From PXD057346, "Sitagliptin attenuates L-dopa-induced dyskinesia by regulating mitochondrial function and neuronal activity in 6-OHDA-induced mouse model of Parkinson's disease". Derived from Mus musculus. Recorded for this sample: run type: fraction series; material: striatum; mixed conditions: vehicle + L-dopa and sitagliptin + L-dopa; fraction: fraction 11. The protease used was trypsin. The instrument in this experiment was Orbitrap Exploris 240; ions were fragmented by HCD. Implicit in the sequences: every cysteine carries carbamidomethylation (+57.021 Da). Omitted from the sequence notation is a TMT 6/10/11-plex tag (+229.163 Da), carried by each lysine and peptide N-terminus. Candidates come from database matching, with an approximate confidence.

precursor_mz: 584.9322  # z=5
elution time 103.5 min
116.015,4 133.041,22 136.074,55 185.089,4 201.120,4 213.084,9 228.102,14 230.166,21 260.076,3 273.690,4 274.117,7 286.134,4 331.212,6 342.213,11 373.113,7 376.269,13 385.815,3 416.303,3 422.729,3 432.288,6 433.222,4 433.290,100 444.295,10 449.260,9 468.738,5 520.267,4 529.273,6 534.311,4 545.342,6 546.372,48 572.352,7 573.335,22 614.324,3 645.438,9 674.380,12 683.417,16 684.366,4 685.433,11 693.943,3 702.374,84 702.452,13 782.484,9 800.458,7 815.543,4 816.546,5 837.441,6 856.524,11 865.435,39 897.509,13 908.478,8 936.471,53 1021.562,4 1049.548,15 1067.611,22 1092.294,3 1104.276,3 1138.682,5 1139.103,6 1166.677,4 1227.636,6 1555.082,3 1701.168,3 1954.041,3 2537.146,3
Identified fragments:
Imm-C(cam) 133.041
Imm-Y 136.074
internal PD-CO 185.089
internal PD 213.084
cleaved tag 230.166
y3++ 273.690
internal IC 274.117
internal DLG 286.134
b1 331.212
internal CPD 373.113
y1 376.269
a2 416.303
y2 433.290
b2 444.295
a3 545.342
y3 546.372
internal KVD 572.352
b3 573.335
y4 645.438
a4 674.380
internal PDLK 683.417
b4-H2O 684.366
y5-NH3 685.433
y9++ 693.943
b4 702.374
y5 702.452
internal PDLKV 782.484
y6 815.543
a5 837.441
y12++ 856.524
b5 865.435
internal PDLKVD 897.509
a6 908.478
b6 936.471
a7 1021.562
b7 1049.548
Suggested sequence: TIEEYAICPDLKVDLGVLGK
Match probability: 99%
Modifications: only the fixed ones
Molecular formula: C124[13C]12H225N26[15N]3O38S
Theoretical neutral mass: 2919.6600 Da
Error: -12.1 ppm
Cleavages seen: 15 of 19
From protein: Phosphoglucomutase-1 (Pgm1, Q9D0F9)
Organism: Mus musculus
Order not fixed by the main ion series: P9-L11, K12-D14